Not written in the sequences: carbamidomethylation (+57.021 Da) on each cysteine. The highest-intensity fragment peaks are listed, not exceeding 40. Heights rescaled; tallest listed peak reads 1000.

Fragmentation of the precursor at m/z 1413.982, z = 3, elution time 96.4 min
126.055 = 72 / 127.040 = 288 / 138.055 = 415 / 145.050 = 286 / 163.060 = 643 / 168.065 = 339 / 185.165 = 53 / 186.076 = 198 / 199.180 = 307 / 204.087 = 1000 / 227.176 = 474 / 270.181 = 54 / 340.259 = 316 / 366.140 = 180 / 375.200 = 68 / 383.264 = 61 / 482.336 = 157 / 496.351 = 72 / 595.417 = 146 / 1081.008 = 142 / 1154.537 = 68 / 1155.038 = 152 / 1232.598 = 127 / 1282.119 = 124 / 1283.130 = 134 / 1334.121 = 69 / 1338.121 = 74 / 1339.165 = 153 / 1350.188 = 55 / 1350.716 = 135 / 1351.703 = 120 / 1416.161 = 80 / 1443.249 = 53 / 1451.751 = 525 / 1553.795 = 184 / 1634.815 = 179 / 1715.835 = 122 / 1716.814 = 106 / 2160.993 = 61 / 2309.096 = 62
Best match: none found
Observed mass: 4238.924 Da

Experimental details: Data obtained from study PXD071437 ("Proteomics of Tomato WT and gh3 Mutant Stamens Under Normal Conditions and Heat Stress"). Origin (species): Solanum lycopersicum. Sample conditions: strain: Micro-Tom; material: stamens from 10 mm floral buds. The proteins were cleaved with trypsin. The instrument in this experiment was Q Exactive.